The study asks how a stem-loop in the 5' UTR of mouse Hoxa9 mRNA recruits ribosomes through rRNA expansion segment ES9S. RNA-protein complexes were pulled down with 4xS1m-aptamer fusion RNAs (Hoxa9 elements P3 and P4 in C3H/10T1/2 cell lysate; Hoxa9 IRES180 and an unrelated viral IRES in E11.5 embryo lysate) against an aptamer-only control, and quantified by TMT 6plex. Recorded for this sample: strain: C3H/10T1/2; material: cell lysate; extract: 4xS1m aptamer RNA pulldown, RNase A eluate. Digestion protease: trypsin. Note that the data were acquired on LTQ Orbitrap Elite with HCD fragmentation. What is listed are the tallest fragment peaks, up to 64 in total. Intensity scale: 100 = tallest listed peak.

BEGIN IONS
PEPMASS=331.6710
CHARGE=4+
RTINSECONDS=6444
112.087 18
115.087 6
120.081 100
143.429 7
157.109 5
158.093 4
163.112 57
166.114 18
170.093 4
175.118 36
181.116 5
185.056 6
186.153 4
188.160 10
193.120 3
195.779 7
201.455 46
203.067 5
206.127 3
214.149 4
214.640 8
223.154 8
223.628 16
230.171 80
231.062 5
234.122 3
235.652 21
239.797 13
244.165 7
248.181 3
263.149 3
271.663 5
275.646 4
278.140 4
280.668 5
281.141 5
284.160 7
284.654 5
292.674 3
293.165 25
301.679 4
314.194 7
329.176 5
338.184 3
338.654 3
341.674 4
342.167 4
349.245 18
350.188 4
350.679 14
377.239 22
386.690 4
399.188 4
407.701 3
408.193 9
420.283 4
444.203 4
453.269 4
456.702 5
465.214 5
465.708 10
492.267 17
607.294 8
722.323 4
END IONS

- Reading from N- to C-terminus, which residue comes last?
  Arginine [R].

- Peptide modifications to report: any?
  Yep: a TMT 6/10/11-plex tag on the N-terminus.

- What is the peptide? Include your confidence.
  {"(tmt)-FDDDDRRR": "99%"}

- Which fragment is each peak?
  y1+ +R (175.118) | y2++ +R (166.114) | y3++ +R (244.165) | y3+++ (163.112) | y4++ +D (301.679) | y4+++ (201.455) | y5+++ +D (239.797) | y6+++ +D (278.140) | b1+ +(tmt)-F (377.239) | b2+ +D (492.267) | b3+ +D (607.294) | b4+ +D (722.323) | y1-H2O+ (157.109) | y1-NH3+ (158.093) | y2-NH3+ (314.194) | y3-NH3++ (235.652) | y4-H2O++ (292.674) | y4-NH3++ (293.165) | y5-H2O++ (350.188) | y5-NH3++ (350.679) | y6-H2O++ (407.701) | y6-NH3++ (408.193) | y7-H2O++ (465.214) | y7-NH3++ (465.708) | a1+ (349.245) | int DD-CO (203.067) | int DD (231.062) | imm. R-NH3 (112.087) | imm. F (120.081) | tag ion (230.171)

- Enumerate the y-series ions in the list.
  y1, y2, y3, y4, y5 and y6.

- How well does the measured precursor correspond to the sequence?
  We calculate m/z 331.6705, so the error is +1.4 ppm.

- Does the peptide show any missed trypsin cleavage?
  2 altogether: after R6 and R7.

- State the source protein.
  Lupus La protein homolog (Ssb, P32067), residues 379 to 386.